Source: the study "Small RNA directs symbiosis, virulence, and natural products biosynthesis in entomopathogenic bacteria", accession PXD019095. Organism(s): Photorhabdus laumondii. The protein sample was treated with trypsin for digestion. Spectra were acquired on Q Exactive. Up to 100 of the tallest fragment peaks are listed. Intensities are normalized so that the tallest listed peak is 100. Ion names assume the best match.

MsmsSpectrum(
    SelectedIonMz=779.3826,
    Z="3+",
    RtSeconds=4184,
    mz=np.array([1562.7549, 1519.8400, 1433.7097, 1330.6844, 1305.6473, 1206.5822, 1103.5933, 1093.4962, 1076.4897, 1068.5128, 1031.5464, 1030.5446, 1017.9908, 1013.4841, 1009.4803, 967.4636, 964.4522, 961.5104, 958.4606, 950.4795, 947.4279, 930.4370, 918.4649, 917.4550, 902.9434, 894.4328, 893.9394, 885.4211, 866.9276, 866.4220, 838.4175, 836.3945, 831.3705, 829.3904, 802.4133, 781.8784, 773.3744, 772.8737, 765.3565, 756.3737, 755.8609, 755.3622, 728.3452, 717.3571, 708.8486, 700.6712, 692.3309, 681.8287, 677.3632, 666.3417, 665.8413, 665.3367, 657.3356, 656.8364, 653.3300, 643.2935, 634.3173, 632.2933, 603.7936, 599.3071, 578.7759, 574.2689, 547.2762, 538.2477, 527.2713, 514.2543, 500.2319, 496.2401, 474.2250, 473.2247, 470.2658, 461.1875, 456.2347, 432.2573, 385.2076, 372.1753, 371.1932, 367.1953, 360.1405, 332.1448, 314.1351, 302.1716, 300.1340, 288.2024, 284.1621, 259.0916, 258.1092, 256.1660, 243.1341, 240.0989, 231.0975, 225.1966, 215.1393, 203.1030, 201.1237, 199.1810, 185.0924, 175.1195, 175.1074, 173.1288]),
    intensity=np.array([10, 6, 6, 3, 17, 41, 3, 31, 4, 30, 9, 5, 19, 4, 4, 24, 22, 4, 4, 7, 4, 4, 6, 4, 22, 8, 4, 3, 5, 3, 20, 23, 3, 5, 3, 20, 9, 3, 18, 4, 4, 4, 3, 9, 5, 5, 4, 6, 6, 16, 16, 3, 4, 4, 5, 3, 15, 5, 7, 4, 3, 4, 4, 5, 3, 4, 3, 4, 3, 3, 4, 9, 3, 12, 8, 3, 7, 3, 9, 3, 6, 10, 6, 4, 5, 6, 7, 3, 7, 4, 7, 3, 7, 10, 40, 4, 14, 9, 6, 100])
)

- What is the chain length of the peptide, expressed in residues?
  Residue count: 20.

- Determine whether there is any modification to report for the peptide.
  Negative.

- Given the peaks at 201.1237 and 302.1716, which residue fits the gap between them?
  The step is 101.0479; threonine (T) has residue mass 101.0477 and matches it.

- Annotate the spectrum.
  - y1 +R, 175.1195
- y3 +KE, 432.2573
- y5 +SD, 634.3173
- y6 +M, 765.3565
- y7 +A, 836.3945
- y8 +Q, 964.4522
- y9 +E, 1093.4962
- y10 +L, 1206.5822
- y10^2+, 603.7936
- y11 +V, 1305.6473
- y11^2+, 653.3300
- y12 +Q, 1433.7097
- y12^2+, 717.3571
- y13 +E, 1562.7549
- y13^2+, 781.8784
- y14^2+ +I, 838.4175
- y15^2+ +E, 902.9434
- y16^2+ +E, 967.4636
- y17^2+ +T, 1017.9908
- y18^2+ +T, 1068.5128
- b2 +SL, 201.1237
- b3 +T, 302.1716
- y8-NH3, 947.4279
- y9-H2O^2+, 538.2477
- y12-NH3^2+, 708.8486
- y13-H2O^2+, 772.8737
- y15-H2O^2+, 893.9394
- y15-NH3^2+, 894.4328
- y16-H2O^2+, 958.4606
- y17-NH3^2+, 1009.4803
- b3-H2O, 284.1621
- b4-H2O, 385.2076
- b5-H2O, 514.2543
- b6-H2O, 643.2935
- b7-H2O, 756.3737
- b8-H2O, 885.4211
- b9-H2O, 1013.4841
- a2, 173.1288
- precursor-H2O^3+, 773.3744
- int TT-CO, 175.1074
- int TT-H2O, 185.0924
- int TT, 203.1030
- int LT, 215.1393
- int TE, 231.0975
- int EQ-H2O, 240.0989
- int EI, 243.1341
- int EQ, 258.1092
- int EE, 259.0916
- int TTE-H2O, 314.1351
- int TTE, 332.1448
- int TEE, 360.1405
- int IEQ, 371.1932
- int EEI, 372.1753
- int TTEE, 461.1875
- int IEQV, 470.2658
- int TEEI, 473.2247
- int EIEQ, 500.2319

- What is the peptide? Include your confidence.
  {"SLTTEEIEQVLEQAMSDKER": 0.99}

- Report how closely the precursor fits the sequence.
  Theory gives m/z 779.3810; the error is then +2.0 ppm.

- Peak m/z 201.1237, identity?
  m/z 201.1237 is due to b2, that is, the first 2 residues (SL), charge 1+.

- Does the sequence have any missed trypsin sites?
  It contains 1, located after K18.

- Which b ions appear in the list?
  b2 and b3.